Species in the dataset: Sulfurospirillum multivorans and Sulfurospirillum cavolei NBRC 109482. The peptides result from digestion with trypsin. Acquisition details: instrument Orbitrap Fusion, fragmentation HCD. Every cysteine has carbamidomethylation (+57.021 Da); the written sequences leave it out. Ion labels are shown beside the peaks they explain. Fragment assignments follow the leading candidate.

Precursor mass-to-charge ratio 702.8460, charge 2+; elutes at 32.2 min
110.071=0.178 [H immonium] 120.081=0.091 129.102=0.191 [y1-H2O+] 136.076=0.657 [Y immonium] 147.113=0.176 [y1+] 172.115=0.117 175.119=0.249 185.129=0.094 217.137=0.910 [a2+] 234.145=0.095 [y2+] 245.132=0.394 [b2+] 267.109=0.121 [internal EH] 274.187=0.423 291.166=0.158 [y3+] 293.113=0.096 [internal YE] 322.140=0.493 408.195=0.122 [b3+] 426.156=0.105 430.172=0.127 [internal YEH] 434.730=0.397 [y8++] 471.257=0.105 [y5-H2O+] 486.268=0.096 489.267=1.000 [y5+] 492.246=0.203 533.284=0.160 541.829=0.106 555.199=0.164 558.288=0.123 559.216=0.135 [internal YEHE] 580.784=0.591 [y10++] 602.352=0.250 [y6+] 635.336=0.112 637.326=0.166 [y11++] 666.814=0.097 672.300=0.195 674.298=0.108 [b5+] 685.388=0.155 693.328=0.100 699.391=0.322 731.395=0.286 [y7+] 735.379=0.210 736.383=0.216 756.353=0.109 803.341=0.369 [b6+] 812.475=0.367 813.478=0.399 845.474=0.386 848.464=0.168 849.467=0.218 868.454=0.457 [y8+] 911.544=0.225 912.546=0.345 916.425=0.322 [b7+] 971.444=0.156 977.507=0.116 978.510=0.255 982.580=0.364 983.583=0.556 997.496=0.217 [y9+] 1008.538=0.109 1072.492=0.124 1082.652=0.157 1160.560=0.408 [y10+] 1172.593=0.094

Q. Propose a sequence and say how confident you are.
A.
1. MIYEHEIPTGSK [99%]
Probably co-isolated: ACGHEITTPFNR (2+), giving y1+ 175.119, b4+ 426.156, y4+ 533.284, b5+ 555.199, y6+ 735.379, y7+ 848.464, y8+ 977.507